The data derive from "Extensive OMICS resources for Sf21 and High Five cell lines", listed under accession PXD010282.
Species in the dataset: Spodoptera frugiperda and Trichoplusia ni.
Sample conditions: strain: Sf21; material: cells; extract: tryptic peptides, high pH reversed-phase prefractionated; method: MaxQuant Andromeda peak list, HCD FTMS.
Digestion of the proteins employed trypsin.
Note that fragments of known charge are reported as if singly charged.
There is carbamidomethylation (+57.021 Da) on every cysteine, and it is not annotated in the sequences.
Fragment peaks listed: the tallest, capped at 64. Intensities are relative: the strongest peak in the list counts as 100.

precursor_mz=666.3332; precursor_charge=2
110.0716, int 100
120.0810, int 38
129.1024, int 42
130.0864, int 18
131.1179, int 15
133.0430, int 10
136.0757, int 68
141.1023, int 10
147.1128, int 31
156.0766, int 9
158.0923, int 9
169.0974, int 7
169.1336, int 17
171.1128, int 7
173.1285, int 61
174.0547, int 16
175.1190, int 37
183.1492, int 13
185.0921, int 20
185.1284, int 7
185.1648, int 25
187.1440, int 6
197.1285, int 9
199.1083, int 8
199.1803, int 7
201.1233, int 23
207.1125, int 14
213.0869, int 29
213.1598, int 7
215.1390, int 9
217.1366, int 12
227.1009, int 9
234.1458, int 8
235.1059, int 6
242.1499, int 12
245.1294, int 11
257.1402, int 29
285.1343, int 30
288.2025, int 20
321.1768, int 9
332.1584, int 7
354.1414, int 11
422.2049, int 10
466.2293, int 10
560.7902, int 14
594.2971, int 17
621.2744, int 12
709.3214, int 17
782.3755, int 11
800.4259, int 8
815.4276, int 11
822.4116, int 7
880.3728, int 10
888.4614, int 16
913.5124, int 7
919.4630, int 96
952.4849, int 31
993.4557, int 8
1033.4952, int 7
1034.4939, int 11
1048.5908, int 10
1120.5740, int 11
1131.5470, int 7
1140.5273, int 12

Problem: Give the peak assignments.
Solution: [(175.1190, "y1"), (594.2971, "y4"), (709.3214, "y5"), (822.4116, "y6"), (919.4630, "y7"), (1034.4939, "y8"), (1131.5470, "y9"), (201.1233, "b2"), (158.0923, "y1-NH3"), (1140.5273, "b10-NH3"), (173.1285, "a2"), (136.0757, "Y immonium")]

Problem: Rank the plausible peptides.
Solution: SLPDPLDQYQR, high, 99%

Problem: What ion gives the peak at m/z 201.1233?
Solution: The identity of the m/z 201.1233 peak is b2: the first 2 residues (SL), charge 1+.

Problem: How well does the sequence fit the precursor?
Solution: The calculated m/z is 666.3331, so the error is +0.1 ppm.